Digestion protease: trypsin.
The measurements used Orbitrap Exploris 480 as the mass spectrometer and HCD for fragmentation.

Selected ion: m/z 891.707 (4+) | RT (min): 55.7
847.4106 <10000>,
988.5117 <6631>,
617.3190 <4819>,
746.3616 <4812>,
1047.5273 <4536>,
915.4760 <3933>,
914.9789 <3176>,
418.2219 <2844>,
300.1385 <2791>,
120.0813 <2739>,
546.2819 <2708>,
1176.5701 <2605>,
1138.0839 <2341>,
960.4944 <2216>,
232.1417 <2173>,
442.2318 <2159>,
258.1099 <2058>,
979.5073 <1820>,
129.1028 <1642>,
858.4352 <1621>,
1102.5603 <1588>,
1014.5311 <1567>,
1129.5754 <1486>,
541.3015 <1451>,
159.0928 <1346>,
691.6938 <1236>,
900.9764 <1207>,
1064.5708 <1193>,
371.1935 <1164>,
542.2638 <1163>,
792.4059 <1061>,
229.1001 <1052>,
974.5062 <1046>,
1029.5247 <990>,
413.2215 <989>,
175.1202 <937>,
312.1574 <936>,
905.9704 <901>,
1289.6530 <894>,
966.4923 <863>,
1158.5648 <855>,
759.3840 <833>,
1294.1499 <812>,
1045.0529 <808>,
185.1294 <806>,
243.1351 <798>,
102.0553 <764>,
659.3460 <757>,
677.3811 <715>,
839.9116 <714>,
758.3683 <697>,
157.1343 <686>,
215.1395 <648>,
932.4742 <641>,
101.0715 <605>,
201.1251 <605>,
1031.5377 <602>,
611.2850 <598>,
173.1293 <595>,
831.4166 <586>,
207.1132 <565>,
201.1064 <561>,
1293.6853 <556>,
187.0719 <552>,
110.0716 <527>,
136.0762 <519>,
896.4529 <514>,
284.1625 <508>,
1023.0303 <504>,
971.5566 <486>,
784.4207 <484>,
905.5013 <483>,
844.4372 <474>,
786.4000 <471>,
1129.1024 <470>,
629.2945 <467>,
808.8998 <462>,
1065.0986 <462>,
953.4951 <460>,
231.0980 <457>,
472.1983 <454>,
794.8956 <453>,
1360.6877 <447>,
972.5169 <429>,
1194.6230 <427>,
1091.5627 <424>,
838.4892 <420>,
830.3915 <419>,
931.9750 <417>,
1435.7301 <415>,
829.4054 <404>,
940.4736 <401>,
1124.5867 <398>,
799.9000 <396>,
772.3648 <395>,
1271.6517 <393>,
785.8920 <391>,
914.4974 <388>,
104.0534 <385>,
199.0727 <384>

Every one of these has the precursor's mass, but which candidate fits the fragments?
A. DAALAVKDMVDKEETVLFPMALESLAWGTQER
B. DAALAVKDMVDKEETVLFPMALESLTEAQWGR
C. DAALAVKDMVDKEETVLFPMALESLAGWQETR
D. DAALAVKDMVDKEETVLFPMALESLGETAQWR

DAALAVKDMVDKEETVLFPMALESLTEAQWGR, option B. The b and y ion matches total 29 for A, 32 for B, 29 for C and 29 for D.

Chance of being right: 99%
Labelled peaks: 101.0715 is immonium Q | 102.0553 is immonium E | 104.0534 is immonium M | 120.0813 is immonium F | 157.1343 is int AL-CO | 159.0928 is immonium W | 173.1293 is int TV-CO | 175.1202 is y1 | 185.1294 is int AL | 187.0719 is b2 | 201.1064 is int PM-CO | 201.1251 is int TV | 215.1395 is int LT | 229.1001 is int PM | 231.0980 is int ET | 232.1417 is y2 | 243.1351 is int LE | 258.1099 is b3 | 300.1385 is int PMA | 371.1935 is b4 | 413.2215 is int PMAL | 418.2219 is y3 | 442.2318 is b5 | 541.3015 is b6 | 542.2638 is int PMALE | 546.2819 is y4 | 617.3190 is y5 | 659.3460 is b18+++ | 691.6938 is b19+++ | 746.3616 is y6 | 758.3683 is b14++ | 784.4207 is b8 | 785.8920 is y14-H2O++ | 786.4000 is y14-H2O++ iso1 | 794.8956 is y14++ | 799.9000 is b15-H2O++ | 808.8998 is b15++ | 829.4054 is y7-H2O | 830.3915 is y7-NH3 | 847.4106 is y7 | 858.4352 is b16++ | 905.9704 is b17-H2O++ | 914.9789 is b17++ | 915.4760 is b9 | 960.4944 is y8 | 974.5062 is y17++ | 979.5073 is b18-H2O++ | 988.5117 is b18++ | 1014.5311 is b10 | 1029.5247 is y9-H2O | 1047.5273 is y9 | 1102.5603 is b20++ | 1138.0839 is b21++ | 1158.5648 is y10-H2O | 1176.5701 is y10 | 1194.6230 is b22++ | 1271.6517 is y11-H2O | 1289.6530 is y11 | 1294.1499 is b24-NH3++ | 1360.6877 is y12